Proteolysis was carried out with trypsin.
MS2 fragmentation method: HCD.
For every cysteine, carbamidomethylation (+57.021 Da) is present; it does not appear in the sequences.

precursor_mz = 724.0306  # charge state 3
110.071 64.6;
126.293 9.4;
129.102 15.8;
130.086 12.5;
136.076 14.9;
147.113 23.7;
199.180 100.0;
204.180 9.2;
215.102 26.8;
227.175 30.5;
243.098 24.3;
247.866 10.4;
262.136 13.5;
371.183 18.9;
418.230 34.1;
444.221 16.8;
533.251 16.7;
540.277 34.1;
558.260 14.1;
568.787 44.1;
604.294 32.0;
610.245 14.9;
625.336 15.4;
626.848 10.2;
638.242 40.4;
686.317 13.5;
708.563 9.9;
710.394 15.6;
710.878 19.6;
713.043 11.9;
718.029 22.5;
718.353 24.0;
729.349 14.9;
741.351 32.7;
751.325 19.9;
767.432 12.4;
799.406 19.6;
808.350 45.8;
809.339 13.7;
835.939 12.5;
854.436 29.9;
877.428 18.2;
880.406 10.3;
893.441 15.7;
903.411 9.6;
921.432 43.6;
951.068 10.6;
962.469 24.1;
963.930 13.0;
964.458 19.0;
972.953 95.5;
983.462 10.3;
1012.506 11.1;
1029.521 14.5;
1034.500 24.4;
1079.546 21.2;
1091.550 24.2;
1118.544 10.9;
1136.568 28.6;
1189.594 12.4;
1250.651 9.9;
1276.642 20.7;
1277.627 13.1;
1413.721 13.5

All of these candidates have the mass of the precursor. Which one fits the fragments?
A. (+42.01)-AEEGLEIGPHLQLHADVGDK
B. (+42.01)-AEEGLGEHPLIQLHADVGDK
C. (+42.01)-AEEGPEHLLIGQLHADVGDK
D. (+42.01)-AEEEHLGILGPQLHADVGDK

Answer: D

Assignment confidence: 0.99
Ion assignments: 110.071 is immonium H | 129.102 is y1-H2O | 130.086 is y1-NH3 | 147.113 is y1 | 199.180 is int IL-CO | 215.102 is a2 | 227.175 is int IL | 243.098 is b2 | 262.136 is y2 | 371.183 is y7^2+ | 418.230 is y4 | 533.251 is y5 | 540.277 is y10^2+ | 568.787 is y11^2+ | 604.294 is y6 | 610.245 is a5 | 625.336 is y12^2+ | 638.242 is b5 | 710.394 is y14^2+ | 718.029 is prec-H2O^3+ | 718.353 is prec-NH3^3+ | 741.351 is y7 | 751.325 is b6 | 808.350 is b7 | 854.436 is y8 | 893.441 is a8 | 903.411 is b8-H2O | 921.432 is b8 | 1012.506 is b19^2+ | 1034.500 is b9 | 1079.546 is y10 | 1091.550 is b10 | 1118.544 is y11-H2O | 1136.568 is y11